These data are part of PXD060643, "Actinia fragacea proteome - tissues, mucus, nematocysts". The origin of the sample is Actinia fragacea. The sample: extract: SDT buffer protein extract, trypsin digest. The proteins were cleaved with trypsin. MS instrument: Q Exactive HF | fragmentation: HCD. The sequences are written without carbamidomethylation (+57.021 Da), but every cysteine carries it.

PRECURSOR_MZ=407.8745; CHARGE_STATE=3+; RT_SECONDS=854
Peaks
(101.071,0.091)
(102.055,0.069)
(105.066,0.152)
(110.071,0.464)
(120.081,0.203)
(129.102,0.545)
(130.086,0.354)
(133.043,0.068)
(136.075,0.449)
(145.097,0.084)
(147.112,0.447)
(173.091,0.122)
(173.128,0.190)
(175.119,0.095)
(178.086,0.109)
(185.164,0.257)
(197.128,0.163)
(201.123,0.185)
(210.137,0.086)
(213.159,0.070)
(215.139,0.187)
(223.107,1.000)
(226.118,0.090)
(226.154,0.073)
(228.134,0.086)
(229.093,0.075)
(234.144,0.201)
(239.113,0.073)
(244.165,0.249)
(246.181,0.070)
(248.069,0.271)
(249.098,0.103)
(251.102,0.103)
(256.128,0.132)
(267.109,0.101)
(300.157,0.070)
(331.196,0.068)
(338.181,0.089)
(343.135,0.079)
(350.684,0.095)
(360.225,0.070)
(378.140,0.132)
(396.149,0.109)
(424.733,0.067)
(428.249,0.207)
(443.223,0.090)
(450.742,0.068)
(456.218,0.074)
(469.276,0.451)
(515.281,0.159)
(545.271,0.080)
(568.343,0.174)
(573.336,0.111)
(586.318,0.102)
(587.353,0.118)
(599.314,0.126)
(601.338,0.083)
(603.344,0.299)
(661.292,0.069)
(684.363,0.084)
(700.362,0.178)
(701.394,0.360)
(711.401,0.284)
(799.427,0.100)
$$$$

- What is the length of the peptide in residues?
  11 residues in total.

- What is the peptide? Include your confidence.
  SYATVTHVESK
How sure: 99%
Also possible: none close

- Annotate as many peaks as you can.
  102.055 [imm. E], 110.071 [imm. H], 129.102 [y(1)-H2O], 130.086 [y(1)-NH3], 136.075 [imm. Y], 147.112 [y(1)], 173.091 [y(3)-H2O^2+], 223.107 [a(2)], 234.144 [y(2)], 251.102 [b(2)], 300.157 [y(5)^2+], 338.181 [int VTH], 350.684 [y(6)^2+], 450.742 [y(8)^2+], 599.314 [y(5)], 700.362 [y(6)], 799.427 [y(7)]

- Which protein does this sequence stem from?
  Tight junction protein ZO-1-like isoform X1 (LOC116307187, A0A6P8J083, Actinia tenebrosa), residues 1390 to 1400.

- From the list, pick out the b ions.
  b2.

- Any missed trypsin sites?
  Missed cleavages: none.